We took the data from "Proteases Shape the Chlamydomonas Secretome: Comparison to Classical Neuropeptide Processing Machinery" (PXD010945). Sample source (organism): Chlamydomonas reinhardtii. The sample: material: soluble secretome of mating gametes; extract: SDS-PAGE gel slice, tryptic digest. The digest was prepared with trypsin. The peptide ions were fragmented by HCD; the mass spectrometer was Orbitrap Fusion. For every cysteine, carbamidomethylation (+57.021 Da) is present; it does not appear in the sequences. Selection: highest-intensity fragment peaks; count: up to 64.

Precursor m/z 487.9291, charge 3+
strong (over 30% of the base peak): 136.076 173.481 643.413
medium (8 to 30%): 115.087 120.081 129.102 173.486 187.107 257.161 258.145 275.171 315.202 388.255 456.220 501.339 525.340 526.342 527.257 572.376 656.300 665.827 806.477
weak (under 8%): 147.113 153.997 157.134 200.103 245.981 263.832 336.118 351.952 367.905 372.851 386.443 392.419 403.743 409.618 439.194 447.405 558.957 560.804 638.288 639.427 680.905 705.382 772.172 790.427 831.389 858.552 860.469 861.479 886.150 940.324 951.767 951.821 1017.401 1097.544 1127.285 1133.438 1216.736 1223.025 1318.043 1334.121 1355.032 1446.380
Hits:
1. AAAQNAEYAALLQK: very high
Elemental formula: C64H104N18O21
Theoretical neutral mass: 1460.7623 Da
Precursor mass error: +2.1 ppm
Share of listed intensity explained: 40%
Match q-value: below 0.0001
Taxon: Chlamydomonas reinhardtii
Neutral mass: 1460.765 Da
Order not fixed by the main ion series: A1-Q4
Assigned peaks:
Imm-Y	136.076
y6	643.413
y5	572.376
y3	388.255
y7	806.477
y2	275.171
y1-H2O	129.102
a2	115.087
b7	656.300
b6	527.257
b5	456.220
y4	501.339
y2-H2O	257.161
y2-NH3	258.145
y1	147.113
b5-NH3	439.194
b7-H2O	638.288
y7^2+	403.743
y10^2+	560.804